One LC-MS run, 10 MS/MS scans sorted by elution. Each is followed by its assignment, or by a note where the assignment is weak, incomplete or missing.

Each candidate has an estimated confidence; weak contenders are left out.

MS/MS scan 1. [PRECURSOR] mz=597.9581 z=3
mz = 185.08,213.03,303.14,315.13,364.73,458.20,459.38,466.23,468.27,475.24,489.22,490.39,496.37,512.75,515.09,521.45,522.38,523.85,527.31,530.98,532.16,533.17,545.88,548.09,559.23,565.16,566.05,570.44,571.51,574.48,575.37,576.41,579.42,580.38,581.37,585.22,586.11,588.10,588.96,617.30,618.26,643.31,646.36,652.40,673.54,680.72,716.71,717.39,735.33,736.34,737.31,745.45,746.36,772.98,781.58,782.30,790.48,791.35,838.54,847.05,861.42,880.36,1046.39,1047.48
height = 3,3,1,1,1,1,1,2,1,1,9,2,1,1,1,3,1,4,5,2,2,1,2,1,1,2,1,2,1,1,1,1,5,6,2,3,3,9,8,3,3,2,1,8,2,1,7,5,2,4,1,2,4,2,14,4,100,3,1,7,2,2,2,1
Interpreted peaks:
- 489.22: y4
- 617.30: y5
- 746.36: y6
- 530.98: y9++
- 673.54: y11++
- 790.48: y13++
- 847.05: y14++
- 213.03: b2
- 861.42: b7
- 523.85: b9++
- 588.10: b10++
- 652.40: b11++
- 745.45: b13++
- 781.58: y13-H2O++
- 579.42: b10-H2O++
- 736.34: b13-H2O++
- 185.08: a2
- 490.39: y4 isotope
Suggested sequence: VLFSREEGQQ[+0.9840]QGEQR
Reliability: 50%
Competing matches: VLFSREEGQQQ[+0.9840]GEQR [45%]
The doubt is over which residue is modified.
Measured neutral mass: 1790.852 Da

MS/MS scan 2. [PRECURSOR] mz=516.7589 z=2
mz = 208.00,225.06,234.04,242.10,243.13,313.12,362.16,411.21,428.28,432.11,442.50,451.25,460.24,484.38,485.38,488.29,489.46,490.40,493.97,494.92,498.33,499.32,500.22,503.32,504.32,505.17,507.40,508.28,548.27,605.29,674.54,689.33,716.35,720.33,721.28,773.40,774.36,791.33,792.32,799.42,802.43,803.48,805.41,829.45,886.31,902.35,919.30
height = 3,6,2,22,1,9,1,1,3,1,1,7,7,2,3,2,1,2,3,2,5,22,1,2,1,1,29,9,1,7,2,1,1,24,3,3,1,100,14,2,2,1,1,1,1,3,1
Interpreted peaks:
- 605.29: y5
- 720.33: y6
- 791.33: y7
- 460.24: y8++
- 242.10: b2
- 313.12: b3
- 428.28: b4
- 485.38: b5
- 799.42: b7
- 773.40: y7-H2O
- 902.35: y8-NH3
- 451.25: y8-H2O++
- 225.06: b2-NH3
- 507.40: p-H2O++
- 721.28: y6 isotope
- 792.32: y7 isotope
Suggested sequence: LQAN[+0.9840]GWQSK
Reliability: 99%
Modifications: deamidation on N4 | Calculated monoisotopic mass: 1031.5036 Da | Error: -0.4 ppm | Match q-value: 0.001 | Measured neutral mass: 1031.503 Da

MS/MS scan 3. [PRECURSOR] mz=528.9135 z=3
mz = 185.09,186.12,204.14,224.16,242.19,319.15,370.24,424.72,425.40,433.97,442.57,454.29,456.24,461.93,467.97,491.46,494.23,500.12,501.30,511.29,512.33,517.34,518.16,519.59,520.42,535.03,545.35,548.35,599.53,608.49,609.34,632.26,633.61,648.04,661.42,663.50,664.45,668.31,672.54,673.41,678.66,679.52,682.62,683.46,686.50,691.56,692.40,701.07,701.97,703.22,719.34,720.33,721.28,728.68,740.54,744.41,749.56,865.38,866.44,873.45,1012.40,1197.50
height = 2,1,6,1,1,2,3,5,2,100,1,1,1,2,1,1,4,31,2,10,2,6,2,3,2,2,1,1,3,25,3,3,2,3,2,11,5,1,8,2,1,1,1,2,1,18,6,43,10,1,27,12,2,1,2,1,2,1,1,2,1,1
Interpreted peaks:
- 204.14: y2
- 433.97: y7++
- 535.03: y9++
- 608.49: y10++
- 672.54: y11++
- 701.07: y12++
- 749.56: y13++
- 500.12: y13+++
- 370.24: b4
- 517.34: b5
- 719.34: b7
- 691.56: b12++
- 424.72: y7-H2O++
- 599.53: y10-H2O++
- 663.50: y11-H2O++
- 740.54: y13-H2O++
- 518.16: b5 isotope
- 720.33: b7 isotope
Suggested sequence: SPGQFSDYRVEN[+0.9840]GK
Reliability: 99%
Modifications: deamidation on N12 | Calculated monoisotopic mass: 1583.7216 Da | Error: -1.8 ppm | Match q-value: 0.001 | Measured neutral mass: 1583.719 Da

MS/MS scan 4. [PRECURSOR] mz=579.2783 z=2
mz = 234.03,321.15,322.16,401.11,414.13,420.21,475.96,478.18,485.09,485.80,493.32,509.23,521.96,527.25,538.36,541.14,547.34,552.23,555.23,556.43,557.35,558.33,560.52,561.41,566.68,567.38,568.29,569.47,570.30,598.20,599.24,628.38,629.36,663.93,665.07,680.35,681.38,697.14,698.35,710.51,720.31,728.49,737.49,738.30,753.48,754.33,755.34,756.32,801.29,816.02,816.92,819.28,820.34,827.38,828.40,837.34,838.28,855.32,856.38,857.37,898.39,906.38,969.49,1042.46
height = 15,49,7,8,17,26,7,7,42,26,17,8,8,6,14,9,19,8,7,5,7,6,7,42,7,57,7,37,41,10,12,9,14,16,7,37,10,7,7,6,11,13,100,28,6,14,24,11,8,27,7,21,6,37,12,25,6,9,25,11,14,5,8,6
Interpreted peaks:
- 234.03: y2
- 321.15: y3
- 420.21: y4
- 567.38: y5
- 680.35: y6
- 827.38: y7
- 414.13: y7++
- 898.39: y8
- 493.32: y9++
- 1042.46: y10
- 521.96: y10++
- 478.18: b5
- 738.30: b7
- 837.34: b8
- 720.31: b7-H2O
- 819.28: b8-H2O
- 906.38: b9-H2O
- 570.30: p-H2O++
- 568.29: y5 isotope
- 681.38: y6 isotope
- 828.40: y7 isotope
- 838.28: b8 isotope
Suggested sequence: N[+0.9840]GSAM[+15.9949]LFVSSK
Reliability: 98%
Modifications: deamidation on N1 and oxidation on M5 | Calculated monoisotopic mass: 1156.5434 Da | Error: -1.2 ppm | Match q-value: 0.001 | Measured neutral mass: 1156.542 Da

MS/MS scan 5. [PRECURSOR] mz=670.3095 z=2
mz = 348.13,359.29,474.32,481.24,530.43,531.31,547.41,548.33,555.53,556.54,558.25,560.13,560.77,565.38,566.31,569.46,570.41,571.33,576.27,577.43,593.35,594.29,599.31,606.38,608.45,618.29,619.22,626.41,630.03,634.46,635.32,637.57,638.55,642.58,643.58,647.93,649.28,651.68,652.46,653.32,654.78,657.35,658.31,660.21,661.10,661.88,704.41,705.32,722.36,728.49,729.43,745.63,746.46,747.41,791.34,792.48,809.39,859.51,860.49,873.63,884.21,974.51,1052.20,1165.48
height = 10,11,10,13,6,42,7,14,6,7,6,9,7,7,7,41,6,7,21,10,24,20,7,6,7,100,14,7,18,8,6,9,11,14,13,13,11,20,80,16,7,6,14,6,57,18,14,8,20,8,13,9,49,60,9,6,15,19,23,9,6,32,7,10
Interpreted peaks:
- 359.29: y3
- 474.32: y4
- 531.31: y5
- 618.29: y6
- 746.46: y7
- 859.51: y8
- 974.51: y9
- 569.46: y10++
- 481.24: b4
- 594.29: b5
- 722.36: b6
- 809.39: b7
- 1165.48: b11
- 729.43: y7-NH3
- 348.13: b3-H2O
- 576.27: b5-H2O
- 704.41: b6-H2O
- 791.34: b7-H2O
- 566.31: a5
- 661.10: p-H2O++
- 577.43: b5-H2O isotope
- 619.22: y6 isotope
Suggested sequence: DSYN[+0.9840]LQSGDALR
Reliability: 98%
Modifications: deamidation on N4 | Calculated monoisotopic mass: 1338.6052 Da | Error: -0.5 ppm | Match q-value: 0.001 | Measured neutral mass: 1338.604 Da

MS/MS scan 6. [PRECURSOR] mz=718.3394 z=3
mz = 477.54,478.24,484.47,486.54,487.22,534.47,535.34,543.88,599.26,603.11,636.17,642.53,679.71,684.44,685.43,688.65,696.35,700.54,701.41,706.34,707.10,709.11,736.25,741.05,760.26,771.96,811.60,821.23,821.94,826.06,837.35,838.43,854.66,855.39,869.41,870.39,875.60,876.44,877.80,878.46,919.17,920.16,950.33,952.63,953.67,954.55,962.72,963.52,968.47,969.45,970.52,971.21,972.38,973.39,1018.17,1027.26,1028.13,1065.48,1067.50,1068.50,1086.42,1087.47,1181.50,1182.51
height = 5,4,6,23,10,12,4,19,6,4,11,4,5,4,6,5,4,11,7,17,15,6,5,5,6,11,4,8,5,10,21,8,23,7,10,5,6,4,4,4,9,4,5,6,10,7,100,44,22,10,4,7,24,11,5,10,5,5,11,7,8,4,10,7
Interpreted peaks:
- 760.26: y6
- 972.38: y8
- 1086.42: y9
- 543.88: y9++
- 1027.26: y18++
- 706.34: b7
- 869.41: b8
- 968.47: b9
- 1067.50: b10
- 534.47: b10++
- 1181.50: b11
- 870.39: b8 isotope
- 969.45: b9 isotope
- 973.39: y8 isotope
- 1068.50: b10 isotope
- 1087.47: y9 isotope
- 1182.51: b11 isotope
Suggested sequence: VPSGTTYYVVNPDN[+0.9840]NENLR
Reliability: 35%
Competing matches: VPSGTTYYVVNPDNN[+0.9840]ENLR [35%]; VPSGTTYYVVNPDNNEN[+0.9840]LR [10%]; something unlisted [20%]
The doubt is over which residue is modified.
Measured neutral mass: 2151.996 Da

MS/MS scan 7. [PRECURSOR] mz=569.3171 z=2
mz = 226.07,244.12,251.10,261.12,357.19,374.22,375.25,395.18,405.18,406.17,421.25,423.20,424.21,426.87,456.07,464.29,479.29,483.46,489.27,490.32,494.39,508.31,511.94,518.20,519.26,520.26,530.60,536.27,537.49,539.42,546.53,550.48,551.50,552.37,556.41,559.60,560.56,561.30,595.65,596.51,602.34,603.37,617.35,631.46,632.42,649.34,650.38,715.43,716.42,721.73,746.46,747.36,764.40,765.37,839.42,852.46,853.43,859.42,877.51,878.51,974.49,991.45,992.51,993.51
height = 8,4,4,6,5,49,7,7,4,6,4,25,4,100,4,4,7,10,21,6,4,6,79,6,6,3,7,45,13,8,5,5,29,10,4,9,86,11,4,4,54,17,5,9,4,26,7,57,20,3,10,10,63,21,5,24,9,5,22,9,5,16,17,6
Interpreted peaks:
- 261.12: y2
- 374.22: y3
- 489.27: y4
- 602.34: y5
- 715.43: y6
- 852.46: y7
- 426.87: y7++
- 483.46: y8++
- 511.94: y9++
- 423.20: b4
- 536.27: b5
- 649.34: b6
- 764.40: b7
- 877.51: b8
- 991.45: b9
- 244.12: y2-NH3
- 357.19: y3-NH3
- 405.18: b4-H2O
- 406.17: b4-NH3
- 518.20: b5-H2O
- 746.46: b7-H2O
- 859.42: b8-H2O
- 974.49: b9-NH3
- 395.18: a4
- 508.31: a5
- 560.56: p-H2O++
- 561.30: p-NH3++
- 375.25: y3 isotope
- 424.21: b4 isotope
- 490.32: y4 isotope
- 603.37: y5 isotope
- 650.38: b6 isotope
- 716.42: y6 isotope
- 765.37: b7 isotope
- 853.43: y7 isotope
- 878.51: b8 isotope
Suggested sequence: N[+0.9840]GIHIIDLNK
Reliability: 99%
Modifications: deamidation on N1 | Calculated monoisotopic mass: 1136.6190 Da | Error: +0.6 ppm | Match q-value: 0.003 | Measured neutral mass: 1136.620 Da

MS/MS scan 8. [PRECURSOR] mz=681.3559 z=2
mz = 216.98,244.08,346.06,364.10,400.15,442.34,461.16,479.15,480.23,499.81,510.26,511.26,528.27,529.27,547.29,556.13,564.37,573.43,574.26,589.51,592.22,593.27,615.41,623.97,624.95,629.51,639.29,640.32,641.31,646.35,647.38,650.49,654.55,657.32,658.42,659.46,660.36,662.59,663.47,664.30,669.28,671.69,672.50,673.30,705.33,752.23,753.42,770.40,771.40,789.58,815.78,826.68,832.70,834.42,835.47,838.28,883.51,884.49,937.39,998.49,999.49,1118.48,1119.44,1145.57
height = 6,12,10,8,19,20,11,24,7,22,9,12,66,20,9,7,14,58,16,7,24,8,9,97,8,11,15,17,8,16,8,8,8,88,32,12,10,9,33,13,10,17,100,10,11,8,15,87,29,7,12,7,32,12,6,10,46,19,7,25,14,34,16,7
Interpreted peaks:
- 244.08: y2
- 400.15: y3
- 528.27: y4
- 657.32: y5
- 770.40: y6
- 883.51: y7
- 442.34: y7++
- 998.49: y8
- 499.81: y8++
- 1145.57: y9
- 573.43: y9++
- 623.97: y10++
- 216.98: b2
- 364.10: b3
- 479.15: b4
- 592.22: b5
- 705.33: b6
- 834.42: b7
- 1118.48: b9
- 510.26: y4-H2O
- 511.26: y4-NH3
- 639.29: y5-H2O
- 640.32: y5-NH3
- 753.42: y6-NH3
- 346.06: b3-H2O
- 461.16: b4-H2O
- 672.50: p-H2O++
- 480.23: b4 isotope
- 529.27: y4 isotope
- 593.27: b5 isotope
- 641.31: y5-NH3 isotope
- 658.42: y5 isotope
- 771.40: y6 isotope
- 835.47: b7 isotope
- 884.49: y7 isotope
- 999.49: y8 isotope
- 1119.44: b9 isotope
Suggested sequence: DTFN[+0.9840]LLEQRPK
Reliability: 99%
Modifications: deamidation on N4 | Calculated monoisotopic mass: 1360.6987 Da | Error: -1.1 ppm | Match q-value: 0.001 | Measured neutral mass: 1360.697 Da

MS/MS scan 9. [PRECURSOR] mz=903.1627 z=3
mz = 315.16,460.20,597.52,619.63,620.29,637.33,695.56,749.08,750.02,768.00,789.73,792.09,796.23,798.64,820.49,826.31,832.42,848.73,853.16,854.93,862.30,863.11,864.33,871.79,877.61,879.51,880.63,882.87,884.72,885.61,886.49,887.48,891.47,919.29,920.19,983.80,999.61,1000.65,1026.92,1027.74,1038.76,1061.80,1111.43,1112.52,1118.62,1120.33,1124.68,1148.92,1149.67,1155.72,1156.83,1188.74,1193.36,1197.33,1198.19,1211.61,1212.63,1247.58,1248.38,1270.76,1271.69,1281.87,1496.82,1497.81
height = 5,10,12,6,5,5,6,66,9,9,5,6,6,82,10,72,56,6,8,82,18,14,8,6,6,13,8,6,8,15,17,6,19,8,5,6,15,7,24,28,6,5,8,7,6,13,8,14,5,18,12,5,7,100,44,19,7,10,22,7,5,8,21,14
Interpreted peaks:
- 460.20: y4
- 886.49: y8
- 999.61: y9
- 1155.72: y11
- 1270.76: y12
- 1496.82: y14
- 749.08: y14++
- 798.64: y15++
- 862.30: y16++
- 919.29: y17++
- 983.80: y18++
- 1026.92: y19++
- 1120.33: y21++
- 1148.92: y22++
- 1197.33: y23++
- 1247.58: y24++
- 832.42: y24+++
- 315.16: b3
- 1211.61: b12
- 854.93: b17++
- 1124.68: b22++
- 637.33: b7-H2O
- 597.52: b12-H2O++
- 768.00: b15-H2O++
- 887.48: y8 isotope
- 1000.65: y9 isotope
- 1156.83: y11 isotope
- 1212.63: b12 isotope
- 1271.69: y12 isotope
- 1497.81: y14 isotope
Suggested sequence: VNTPGSVSEIKVPEN[+0.9840]GVLTILVSPEK
Reliability: 95%
Modifications: deamidation on N15 | Calculated monoisotopic mass: 2706.4691 Da | Error: -1.1 ppm | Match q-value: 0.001 | Measured neutral mass: 2706.466 Da

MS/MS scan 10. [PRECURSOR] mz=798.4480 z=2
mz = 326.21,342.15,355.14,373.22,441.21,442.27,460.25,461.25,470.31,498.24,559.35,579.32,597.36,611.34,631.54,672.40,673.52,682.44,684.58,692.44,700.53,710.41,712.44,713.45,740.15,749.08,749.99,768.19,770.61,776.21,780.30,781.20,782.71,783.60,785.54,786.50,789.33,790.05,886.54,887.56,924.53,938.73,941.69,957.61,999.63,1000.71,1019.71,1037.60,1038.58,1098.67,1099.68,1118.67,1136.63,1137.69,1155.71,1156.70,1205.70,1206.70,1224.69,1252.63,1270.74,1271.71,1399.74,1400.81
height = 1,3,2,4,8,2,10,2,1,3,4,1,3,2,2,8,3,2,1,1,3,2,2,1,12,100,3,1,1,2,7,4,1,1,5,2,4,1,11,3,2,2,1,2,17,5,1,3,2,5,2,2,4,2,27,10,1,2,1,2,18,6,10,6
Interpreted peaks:
- 373.22: y3
- 460.25: y4
- 559.35: y5
- 672.40: y6
- 785.54: y7
- 886.54: y8
- 999.63: y9
- 1098.67: y10
- 1155.71: y11
- 1270.74: y12
- 1399.74: y13
- 700.53: y13++
- 749.08: y14++
- 441.21: b4
- 498.24: b5
- 597.36: b6
- 710.41: b7
- 924.53: b9
- 1037.60: b10
- 1136.63: b11
- 740.15: y14-H2O++
- 461.25: y4 isotope
- 673.52: y6 isotope
- 786.50: y7 isotope
- 887.56: y8 isotope
- 1000.71: y9 isotope
- 1038.58: b10 isotope
- 1099.68: y10 isotope
- 1156.70: y11 isotope
- 1271.71: y12 isotope
- 1400.81: y13 isotope
Suggested sequence: VPEN[+0.9840]GVLTILVSPEK
Reliability: 99%
Modifications: deamidation on N4 | Calculated monoisotopic mass: 1594.8818 Da | Error: -0.2 ppm | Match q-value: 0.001 | Measured neutral mass: 1594.881 Da

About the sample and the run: Protein digestion was performed with trypsin. For these measurements the instrument was LTQ Orbitrap Velos and fragmentation was done by CID. Fragment masses are of low resolution, good to about 0.5 m/z.